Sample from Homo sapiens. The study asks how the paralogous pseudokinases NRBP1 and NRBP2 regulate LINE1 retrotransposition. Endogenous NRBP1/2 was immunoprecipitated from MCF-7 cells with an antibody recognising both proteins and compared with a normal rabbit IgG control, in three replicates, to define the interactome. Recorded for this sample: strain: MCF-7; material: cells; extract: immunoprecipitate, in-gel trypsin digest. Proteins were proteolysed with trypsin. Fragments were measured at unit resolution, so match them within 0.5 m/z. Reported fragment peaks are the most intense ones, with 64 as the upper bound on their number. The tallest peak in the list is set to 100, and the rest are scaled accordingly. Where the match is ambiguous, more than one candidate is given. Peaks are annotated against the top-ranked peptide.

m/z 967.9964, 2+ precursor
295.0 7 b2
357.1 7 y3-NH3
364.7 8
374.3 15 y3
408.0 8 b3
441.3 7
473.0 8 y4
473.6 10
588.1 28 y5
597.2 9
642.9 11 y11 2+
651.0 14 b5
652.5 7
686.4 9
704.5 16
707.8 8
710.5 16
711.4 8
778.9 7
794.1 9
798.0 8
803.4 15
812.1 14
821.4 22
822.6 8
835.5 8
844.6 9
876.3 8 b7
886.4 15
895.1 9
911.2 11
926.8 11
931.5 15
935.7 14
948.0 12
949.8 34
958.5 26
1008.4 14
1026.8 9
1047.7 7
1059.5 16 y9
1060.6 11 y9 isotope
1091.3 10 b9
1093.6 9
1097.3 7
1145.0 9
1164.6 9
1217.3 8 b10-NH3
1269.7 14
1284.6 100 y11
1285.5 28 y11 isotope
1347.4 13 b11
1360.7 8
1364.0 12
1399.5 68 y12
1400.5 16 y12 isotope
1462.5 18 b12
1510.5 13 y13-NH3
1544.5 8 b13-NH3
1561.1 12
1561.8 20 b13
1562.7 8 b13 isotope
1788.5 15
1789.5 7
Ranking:
1. FFLQDPQSQE(+14.02)LDVQVK, 85%
Precursor mass error: -0.2 ppm
Share of listed intensity explained: 48%
Measured neutral mass: 1933.978 Da
Residues the ladder does not order: P6-Q7, S8-Q9, E10-L11, Q14-K16